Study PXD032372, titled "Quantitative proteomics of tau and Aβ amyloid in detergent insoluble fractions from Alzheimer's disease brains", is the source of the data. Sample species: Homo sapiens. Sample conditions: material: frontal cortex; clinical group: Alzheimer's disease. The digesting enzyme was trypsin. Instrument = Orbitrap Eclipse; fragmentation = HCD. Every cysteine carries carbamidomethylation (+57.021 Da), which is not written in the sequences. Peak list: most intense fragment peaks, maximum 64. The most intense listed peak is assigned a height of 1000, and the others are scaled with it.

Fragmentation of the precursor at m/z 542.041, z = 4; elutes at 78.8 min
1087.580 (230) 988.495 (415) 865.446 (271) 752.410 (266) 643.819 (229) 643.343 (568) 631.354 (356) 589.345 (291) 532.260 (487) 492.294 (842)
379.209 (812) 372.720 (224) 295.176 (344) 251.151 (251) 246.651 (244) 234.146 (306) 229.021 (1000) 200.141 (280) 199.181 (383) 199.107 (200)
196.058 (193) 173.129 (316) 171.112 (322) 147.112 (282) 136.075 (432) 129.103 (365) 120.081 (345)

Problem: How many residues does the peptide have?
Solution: The peptide has 18 residues.

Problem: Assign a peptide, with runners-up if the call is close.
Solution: LHQLPYQPTVDELHFLSK
Confidence: firm
Also possible: none in contention

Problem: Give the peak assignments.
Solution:
ion	m/z
imm F	120.081
y1-H2O+	129.103
imm Y	136.075
y1+	147.112
internal PT-CO	171.112
internal PT	199.107
y2+	234.146
b4++	246.651
b2+	251.151
b5++	295.176
y6++	372.720
b3+	379.209
b4+	492.294
b5+	589.345
y5+	631.354
y11++	643.343
b6+	752.410
y9+	1087.580

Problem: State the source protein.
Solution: Microtubule-associated serine/threonine-protein kinase 1 (MAST1, Q9Y2H9), residues 118 to 135.

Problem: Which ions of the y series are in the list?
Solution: y1, y2, y5, y6, y9 and y11.